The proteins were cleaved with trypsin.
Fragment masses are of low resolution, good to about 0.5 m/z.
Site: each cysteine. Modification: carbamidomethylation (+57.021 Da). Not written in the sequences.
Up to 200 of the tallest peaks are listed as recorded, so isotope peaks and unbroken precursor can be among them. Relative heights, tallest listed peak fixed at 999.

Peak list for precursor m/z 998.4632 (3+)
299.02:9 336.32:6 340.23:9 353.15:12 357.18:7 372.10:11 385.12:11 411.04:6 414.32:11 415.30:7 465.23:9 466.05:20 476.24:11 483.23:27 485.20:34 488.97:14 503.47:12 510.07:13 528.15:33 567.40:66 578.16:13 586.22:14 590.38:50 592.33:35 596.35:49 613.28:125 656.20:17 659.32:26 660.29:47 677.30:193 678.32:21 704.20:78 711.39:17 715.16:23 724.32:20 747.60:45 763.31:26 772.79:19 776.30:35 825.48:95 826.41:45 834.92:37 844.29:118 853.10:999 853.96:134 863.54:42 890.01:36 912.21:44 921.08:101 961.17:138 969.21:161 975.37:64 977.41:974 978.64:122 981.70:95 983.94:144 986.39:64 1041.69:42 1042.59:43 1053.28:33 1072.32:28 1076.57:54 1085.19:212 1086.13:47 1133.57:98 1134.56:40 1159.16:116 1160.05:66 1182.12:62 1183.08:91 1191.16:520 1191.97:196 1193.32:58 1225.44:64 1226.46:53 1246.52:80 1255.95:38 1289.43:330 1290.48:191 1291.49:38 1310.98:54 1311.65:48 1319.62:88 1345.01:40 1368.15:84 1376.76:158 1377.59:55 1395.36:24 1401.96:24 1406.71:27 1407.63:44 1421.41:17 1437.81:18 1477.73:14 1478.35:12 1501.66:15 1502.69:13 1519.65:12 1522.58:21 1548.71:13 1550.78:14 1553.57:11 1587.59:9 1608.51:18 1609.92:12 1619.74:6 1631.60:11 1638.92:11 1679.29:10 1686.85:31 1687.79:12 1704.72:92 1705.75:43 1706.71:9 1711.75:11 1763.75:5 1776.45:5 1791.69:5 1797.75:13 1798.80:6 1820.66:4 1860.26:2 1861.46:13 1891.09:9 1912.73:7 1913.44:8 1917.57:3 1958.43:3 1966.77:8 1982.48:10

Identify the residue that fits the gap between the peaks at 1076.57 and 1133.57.
Gap 57.00: glycine (G), residue mass 57.02.

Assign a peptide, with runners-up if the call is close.
1. IKDQQPDSDM[Oxidation]DPNSSGEGVNSVSSSIKR	0.99

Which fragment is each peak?
| m/z | ion |
|---|---|
| 485.20 | b4 |
| 567.40 | y11²⁺ |
| 590.38 | y5 |
| 613.28 | b5 |
| 659.32 | y6-H2O |
| 677.30 | y6 |
| 678.32 | y6+i |
| 747.60 | y15²⁺ |
| 776.30 | y7 |
| 825.48 | b7 |
| 826.41 | b7+i |
| 844.29 | y17-NH3²⁺ or y17-H2O²⁺ |
| 853.10 | y17²⁺ |
| 863.54 | y8 |
| 977.41 | y9 |
| 983.94 | y19²⁺ |
| 1041.69 | y20²⁺ |
| 1076.57 | y10 |
| 1085.19 | y21²⁺ |
| 1133.57 | y11 |
| 1134.56 | y11+i |
| 1159.16 | b22²⁺ |
| 1182.12 | y23-H2O²⁺ |
| 1191.16 | y23²⁺ |
| 1289.43 | b11 or b25²⁺ |
| 1319.62 | y13 |
| 1376.76 | y26²⁺ |
| 1406.71 | y14 |
| 1587.59 | b14 |
| 1686.85 | y17-H2O |
| 1687.79 | y17-H2O+i |
| 1704.72 | y17 |
| 1705.75 | y17+i |